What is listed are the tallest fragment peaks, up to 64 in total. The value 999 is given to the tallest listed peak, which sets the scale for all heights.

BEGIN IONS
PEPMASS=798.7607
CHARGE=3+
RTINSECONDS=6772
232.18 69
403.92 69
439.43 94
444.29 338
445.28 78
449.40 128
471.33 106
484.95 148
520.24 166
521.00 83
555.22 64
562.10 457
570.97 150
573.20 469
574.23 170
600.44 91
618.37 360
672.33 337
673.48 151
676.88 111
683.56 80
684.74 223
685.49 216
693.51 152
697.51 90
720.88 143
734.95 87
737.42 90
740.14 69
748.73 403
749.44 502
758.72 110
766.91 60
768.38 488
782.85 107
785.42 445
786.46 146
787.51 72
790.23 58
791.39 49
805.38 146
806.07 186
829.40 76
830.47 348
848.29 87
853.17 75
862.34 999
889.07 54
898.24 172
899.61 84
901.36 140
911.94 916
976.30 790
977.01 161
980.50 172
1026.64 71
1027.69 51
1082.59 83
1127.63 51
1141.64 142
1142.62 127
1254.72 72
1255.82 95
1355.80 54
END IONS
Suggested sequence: (tmt)-GVTLHC(cam)AATLDQILVEPDGR (near certain)
Chemical formula: C100[13C]4H173N28[15N]O33S; Cleavages seen: 14 of 19; Protein match: Flavo-diiron protein FprA1 (PAPYR_9608, A0ABQ8UF57); Precursor neutral mass: 2393.260 Da; Residues the ladder does not order: G1-L4, P17-D18, G19-R20
Explained peaks:
ion	m/z
y2	232.18
y4	444.29
y5	573.20
y6	672.33
y7	785.42
y9	1026.64
y10	1141.64
y11	1254.72
y12	1355.80
y15++	829.40
y16++	898.24
b4	600.44
b5	737.42
b6++	449.40
b7++	484.95
b8++	520.24
b9++	570.97
b11++	684.74
b12++	748.73
b13++	805.38
b14++	862.34
b15++	911.94
b16++	976.30
y5-H2O	555.22
y7-NH3	768.38
y16-H2O++	889.07
b10-H2O++	618.37
b14-H2O++	853.17
y4 isotope	445.28
y5 isotope	574.23
y6 isotope	673.48
y7 isotope	786.46
y9 isotope	1027.69
y10 isotope	1142.62

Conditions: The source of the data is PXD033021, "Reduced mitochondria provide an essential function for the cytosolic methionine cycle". The sample derives from Paratrimastix pyriformis. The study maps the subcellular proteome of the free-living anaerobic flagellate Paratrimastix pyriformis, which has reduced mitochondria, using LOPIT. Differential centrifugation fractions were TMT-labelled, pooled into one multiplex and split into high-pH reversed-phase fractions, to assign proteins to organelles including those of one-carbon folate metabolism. Experimental condition: material: cells; tmt channels: differential centrifugation subcellular fractions (LOPIT). For digestion, trypsin was used. Precursors were fragmented using CID; instrument: Orbitrap Fusion. Fragments were measured at unit resolution, so match them within 0.5 m/z.